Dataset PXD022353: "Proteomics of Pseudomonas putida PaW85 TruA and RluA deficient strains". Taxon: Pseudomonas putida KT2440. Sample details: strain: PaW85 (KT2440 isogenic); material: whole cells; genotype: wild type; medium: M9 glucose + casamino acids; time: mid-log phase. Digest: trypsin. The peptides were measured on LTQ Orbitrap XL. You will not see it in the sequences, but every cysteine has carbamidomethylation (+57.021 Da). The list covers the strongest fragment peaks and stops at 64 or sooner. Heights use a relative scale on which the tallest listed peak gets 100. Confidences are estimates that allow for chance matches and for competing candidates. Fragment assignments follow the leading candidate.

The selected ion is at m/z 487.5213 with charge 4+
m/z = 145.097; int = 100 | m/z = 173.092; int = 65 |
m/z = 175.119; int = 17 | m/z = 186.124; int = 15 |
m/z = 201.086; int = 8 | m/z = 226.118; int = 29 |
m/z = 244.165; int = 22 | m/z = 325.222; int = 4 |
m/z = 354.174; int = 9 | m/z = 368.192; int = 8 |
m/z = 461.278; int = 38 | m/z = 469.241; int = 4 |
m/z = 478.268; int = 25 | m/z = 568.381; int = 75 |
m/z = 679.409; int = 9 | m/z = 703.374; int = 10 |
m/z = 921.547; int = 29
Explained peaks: 145.097 a2; 568.381 y5; 173.092 b2; 461.278 y8++; 921.547 y8; 226.118 int(PQ); 244.165 y2; 186.124 int(GK); 354.174 int(PQQ); 679.409 y6-NH3; 368.192 int(PAQA); 201.086 int(AE); 325.222 int(PVK); 469.241 int(PAQAT)
Likeliest peptide: TAEAGKPAQATPQQPVKPK
How sure: weak